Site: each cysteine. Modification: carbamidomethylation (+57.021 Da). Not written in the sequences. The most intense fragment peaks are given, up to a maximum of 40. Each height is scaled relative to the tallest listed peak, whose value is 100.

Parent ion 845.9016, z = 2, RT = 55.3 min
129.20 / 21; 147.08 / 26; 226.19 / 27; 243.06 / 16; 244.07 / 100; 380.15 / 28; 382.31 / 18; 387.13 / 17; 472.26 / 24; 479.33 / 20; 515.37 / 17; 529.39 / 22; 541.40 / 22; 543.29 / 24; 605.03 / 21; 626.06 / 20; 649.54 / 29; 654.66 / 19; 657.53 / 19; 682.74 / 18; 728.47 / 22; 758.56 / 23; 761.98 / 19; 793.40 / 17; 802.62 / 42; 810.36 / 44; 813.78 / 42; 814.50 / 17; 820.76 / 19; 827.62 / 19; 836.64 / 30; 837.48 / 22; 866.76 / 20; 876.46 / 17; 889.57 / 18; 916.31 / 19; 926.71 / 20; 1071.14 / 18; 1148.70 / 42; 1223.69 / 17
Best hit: APM(ox)AGVMQQMGLTDPK
Certainty: 90%
Alternatives: n/a
Chemical formula: C70H119N19O23S3
Calculated mass: 1689.7888 Da
Intensity explained: 43%
Bond coverage: 7 of 15
Observed mass: 1689.789 Da
Order taken from the database: M3-A4, G5-V6, M7-Q8, Q9-D14
Ion assignments:
129.20  y1-H2O
147.08  y1
226.19  y2-H2O
244.07  y2
387.13  b4
515.37  a6
543.29  b6
761.98  y14^2
802.62  b8
810.36  y15^2
836.64  p-H2O^2
889.57  y8
1148.70  y10

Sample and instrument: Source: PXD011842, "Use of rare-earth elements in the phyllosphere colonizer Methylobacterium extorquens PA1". Source organism: Methylorubrum extorquens PA1. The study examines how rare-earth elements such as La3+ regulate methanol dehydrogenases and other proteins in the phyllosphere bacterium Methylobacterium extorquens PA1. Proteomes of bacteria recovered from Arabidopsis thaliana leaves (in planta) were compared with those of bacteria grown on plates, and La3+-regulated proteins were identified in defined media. The sample: strain: PA1; material: bacterial cells; setting: in planta (Arabidopsis thaliana phyllosphere). The protease used was trypsin. Note that the data were acquired on Orbitrap Fusion with HCD fragmentation. Expect fragment mass errors of up to 0.5 m/z.